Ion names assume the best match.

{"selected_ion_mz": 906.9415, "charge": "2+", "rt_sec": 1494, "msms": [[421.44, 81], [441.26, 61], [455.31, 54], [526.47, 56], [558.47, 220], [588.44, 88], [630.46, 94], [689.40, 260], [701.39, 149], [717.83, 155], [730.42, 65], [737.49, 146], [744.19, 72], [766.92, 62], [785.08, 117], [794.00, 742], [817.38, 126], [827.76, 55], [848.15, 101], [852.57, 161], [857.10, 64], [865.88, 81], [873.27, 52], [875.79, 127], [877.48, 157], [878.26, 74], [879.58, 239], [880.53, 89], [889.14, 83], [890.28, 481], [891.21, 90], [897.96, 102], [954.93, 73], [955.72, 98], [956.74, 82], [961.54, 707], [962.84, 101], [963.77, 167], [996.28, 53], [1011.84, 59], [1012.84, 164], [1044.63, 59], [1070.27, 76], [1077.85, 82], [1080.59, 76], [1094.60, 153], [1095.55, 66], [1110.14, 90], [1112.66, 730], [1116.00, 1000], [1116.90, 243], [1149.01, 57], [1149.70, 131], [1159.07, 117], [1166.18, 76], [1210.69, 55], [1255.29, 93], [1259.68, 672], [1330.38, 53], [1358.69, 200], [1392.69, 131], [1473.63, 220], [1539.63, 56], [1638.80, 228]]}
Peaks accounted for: 421.44 -> y(3) +FVR | 558.47 -> y(4) +H | 689.40 -> y(5) +M | 817.38 -> y(6) +Q | 961.54 -> y(8) +GS | 1112.66 -> y(9) +C(triox) | 1259.68 -> y(10) +F | 630.46 -> y(10)++ | 1358.69 -> y(11) +V | 1473.63 -> y(12) +D | 737.49 -> y(12)++ | 794.00 -> y(13)++ +L | 455.31 -> b(4) | 701.39 -> b(6) +VF | 852.57 -> b(7) +C(triox) | 996.28 -> b(9) +GS | 1392.69 -> b(12) +QMH | 1539.63 -> b(13) +F | 1638.80 -> b(14) +V | 1094.60 -> y(9)-H2O | 785.08 -> y(13)-H2O++ | 526.47 -> a(5) | 897.96 -> p-H2O++
Peptide call: LILDVFC(triox)GSQMHFVR [90%]
Molecular formula: C80H125N21O23S2 | Theoretical neutral mass: 1811.8699 Da | Species: Homo sapiens | Measured neutral mass: 1811.868 Da | Order not shown by the fragments: G8-S9

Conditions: Sample: Homo sapiens. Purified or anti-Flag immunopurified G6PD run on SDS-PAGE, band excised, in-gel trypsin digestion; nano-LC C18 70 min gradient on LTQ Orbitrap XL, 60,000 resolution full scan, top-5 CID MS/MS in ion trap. Sample conditions: strain: HEK293T; material: Flag-immunopurified G6PD from cells; genotype: G6PD site-specific acetyl-lysine K408; extract: in-gel trypsin digest of G6PD band. Peptides were generated by digestion with trypsin. Method used for fragmentation: CID. MS2 resolution: low (0.5 m/z tolerance).